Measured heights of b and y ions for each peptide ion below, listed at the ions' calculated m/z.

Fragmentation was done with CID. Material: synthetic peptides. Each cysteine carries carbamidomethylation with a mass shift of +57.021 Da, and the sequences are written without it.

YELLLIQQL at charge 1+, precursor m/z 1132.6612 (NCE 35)
388.22 8 y3
406.20 12 b3
501.30 15 y4
519.28 22 b4
614.39 20 y5
632.37 60 b5
727.47 18 y6
745.45 97 b6
840.56 12 y7
873.51 60 b7
1001.57 100 b8

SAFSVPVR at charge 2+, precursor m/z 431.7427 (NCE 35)
159.08 15 b2
175.12 3 y1
306.14 21 b3
352.71 100 y6++
371.24 68 y3
388.23 2 y7++
393.18 12 b4
470.31 21 y4
492.25 22 b5
557.34 54 y5
589.30 2 b6
688.37 2 b7
704.41 56 y6

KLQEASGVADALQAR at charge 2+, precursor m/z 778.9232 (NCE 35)
242.19 7 b2
246.16 4 y2
370.24 6 b3
374.21 11 y3
422.24 3 y8++
442.75 2 b9++
487.30 11 y4
494.26 1 y10++
499.29 8 b4
535.78 3 b11++
558.34 96 y5
570.32 14 b5
656.35 2 b13++
657.36 14 b6
658.33 6 y13++
673.36 30 y6
714.38 13 b7
744.40 81 y7
813.45 31 b8
843.47 20 y8
884.48 12 b9
900.49 71 y9
987.52 100 y10
999.51 63 b10
1058.56 78 y11
1070.55 8 b11
1183.63 12 b12
1187.60 48 y12
1311.69 7 b13
1315.66 28 y13
1382.73 4 b14
1428.74 17 y14

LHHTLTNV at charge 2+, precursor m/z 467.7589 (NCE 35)
232.13 13 y2
251.15 6 b2
333.18 12 y3
352.20 4 b6++
388.21 8 b3
409.22 100 b7++
446.26 16 y4
489.26 2 b4
547.31 2 y5
602.34 16 b5
684.37 5 y6
703.39 14 b6
817.43 4 b7

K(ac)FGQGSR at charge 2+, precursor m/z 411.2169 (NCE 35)
175.12 1 y1
262.15 2 y2
318.18 27 b2
319.17 18 y3
375.20 5 b3
447.23 5 y4
503.26 5 b4
504.25 100 y5
651.32 13 y6

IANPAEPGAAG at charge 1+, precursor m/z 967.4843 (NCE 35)
372.19 36 y5
467.26 1 b5
501.23 3 y6
596.30 100 b6
669.32 29 y8
693.36 1 b7
750.38 4 b8
783.36 13 y9
821.42 48 b9
892.45 73 b10

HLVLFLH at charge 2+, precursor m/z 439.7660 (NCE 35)
156.08 51 y1
251.15 79 b2
269.16 11 y2
305.69 1 b5++
314.69 2 y5++
350.22 12 b3
362.23 30 b6++
371.24 1 y6++
416.23 13 y3
463.30 2 b4
529.31 21 y4
610.37 20 b5
628.38 100 y5
723.46 59 b6
741.47 27 y6